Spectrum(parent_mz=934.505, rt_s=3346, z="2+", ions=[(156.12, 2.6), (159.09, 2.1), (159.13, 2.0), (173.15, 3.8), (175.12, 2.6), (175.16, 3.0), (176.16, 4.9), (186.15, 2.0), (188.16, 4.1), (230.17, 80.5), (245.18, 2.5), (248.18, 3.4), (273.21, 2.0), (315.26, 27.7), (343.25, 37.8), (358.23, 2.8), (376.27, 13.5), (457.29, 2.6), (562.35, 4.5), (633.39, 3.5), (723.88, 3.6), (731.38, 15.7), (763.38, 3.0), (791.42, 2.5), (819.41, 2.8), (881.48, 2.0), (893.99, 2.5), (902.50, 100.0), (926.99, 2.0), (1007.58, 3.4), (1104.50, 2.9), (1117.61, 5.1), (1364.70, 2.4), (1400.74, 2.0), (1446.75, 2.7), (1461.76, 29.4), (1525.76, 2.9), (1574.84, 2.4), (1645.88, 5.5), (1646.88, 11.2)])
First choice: (tmt)-LPGGNEIGM(ox)VAWK(tmt) with a sodium ion in place of a proton (+21.982 Da) (unlocalised)
Assignment confidence: 40%
Observed mass: 1866.995 Da
Identified fragments: 376.27 y1; 562.35 y2; 633.39 y3; 1525.76 y12; 763.38 y12 2+; 343.25 b1; 819.41 b6; 1364.70 y11-CH4SO; 1461.76 y12-CH4SO; 731.38 y12-CH4SO 2+; 315.26 a1; 791.42 a6; 902.50 prec-CH4SO 2+; 159.09 imm. W; 230.17 tag ion

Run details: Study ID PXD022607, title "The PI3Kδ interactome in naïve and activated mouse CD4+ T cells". Species of origin: Mus musculus. The sample was digested using trypsin. Instrument used: Q Exactive Plus. Fragmentation used: HCD.